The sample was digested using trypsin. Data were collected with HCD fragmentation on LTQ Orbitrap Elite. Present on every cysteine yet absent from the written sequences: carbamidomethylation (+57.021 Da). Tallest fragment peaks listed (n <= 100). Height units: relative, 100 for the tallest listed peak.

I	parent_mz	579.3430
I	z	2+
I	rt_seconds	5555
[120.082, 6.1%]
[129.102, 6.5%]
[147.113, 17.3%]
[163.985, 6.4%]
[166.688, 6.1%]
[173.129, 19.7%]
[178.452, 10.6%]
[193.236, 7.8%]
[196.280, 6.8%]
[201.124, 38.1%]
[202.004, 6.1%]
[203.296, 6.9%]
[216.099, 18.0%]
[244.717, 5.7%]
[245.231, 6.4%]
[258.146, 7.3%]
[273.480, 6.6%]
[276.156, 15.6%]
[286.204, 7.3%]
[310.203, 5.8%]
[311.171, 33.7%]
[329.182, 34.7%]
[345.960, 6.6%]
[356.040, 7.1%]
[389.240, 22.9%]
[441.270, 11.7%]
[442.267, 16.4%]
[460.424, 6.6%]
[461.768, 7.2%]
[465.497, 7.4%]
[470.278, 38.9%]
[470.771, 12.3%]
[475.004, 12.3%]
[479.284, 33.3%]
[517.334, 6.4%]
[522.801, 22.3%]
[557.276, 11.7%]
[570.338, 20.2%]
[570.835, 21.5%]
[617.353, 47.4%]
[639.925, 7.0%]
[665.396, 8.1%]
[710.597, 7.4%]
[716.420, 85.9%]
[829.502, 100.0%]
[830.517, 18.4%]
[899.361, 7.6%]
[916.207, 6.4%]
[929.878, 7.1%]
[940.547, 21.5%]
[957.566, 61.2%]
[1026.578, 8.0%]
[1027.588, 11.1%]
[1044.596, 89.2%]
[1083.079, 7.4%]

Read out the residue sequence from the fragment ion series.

The uncharged mass of the precursor at m/z 579.3430 (2+) is 1156.671 Da.

Stepping through the y ions from the C-terminus, beginning from water plus a proton (19.018):
y1 147.113: +128.095 = K
y2 276.156: +129.043 = E
y3 389.240: +113.084 = L/I
y? 617.353: +228.113 = a gap that fits D + L/I, or E + V, or M + P (order open)
y? 716.420: +99.067 = V
y? 829.502: +113.082 = L/I
y? 957.566: +128.064 = Q
y? 1044.596: +87.030 = S
From the end of the y ladder to the whole peptide (MH+): 113.08 = L/I

b series from the N-terminal end, starting value H+ (1.007):
b2 201.124: +200.117 = a gap that fits L/I + S, or T + V (order open)
b3 329.182: +128.058 = Q
b4 442.267: +113.085 = L/I

Partial sequence: LSQLV[gap 228.113]LEK. Leu and Ile weigh the same, so both are written L.

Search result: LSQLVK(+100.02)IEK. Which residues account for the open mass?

Gap 228.113 -> K(+100.02) (228.111)
The peptide's calculated mass is 1156.670 Da.

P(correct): 0.99
Assigned peaks: 129.102 (y1-H2O) | 147.113 (y1) | 173.129 (a2) | 201.124 (b2) | 216.099 (internal-SQ) | 258.146 (y2-H2O) | 276.156 (y2) | 311.171 (b3-H2O) | 329.182 (b3) | 389.240 (y3) | 441.270 (internal-LVK(+100.02)) | 442.267 (b4) | 470.278 (y7-H2O(2+)) | 470.771 (y7-NH3(2+)) | 479.284 (y7(2+)) | 522.801 (y8(2+)) | 570.338 (precursor-H2O(2+)) | 570.835 (precursor-NH3(2+)) | 617.353 (y4) | 716.420 (y5) | 829.502 (y6) | 957.566 (y7) | 1026.578 (y8-H2O) | 1044.596 (y8)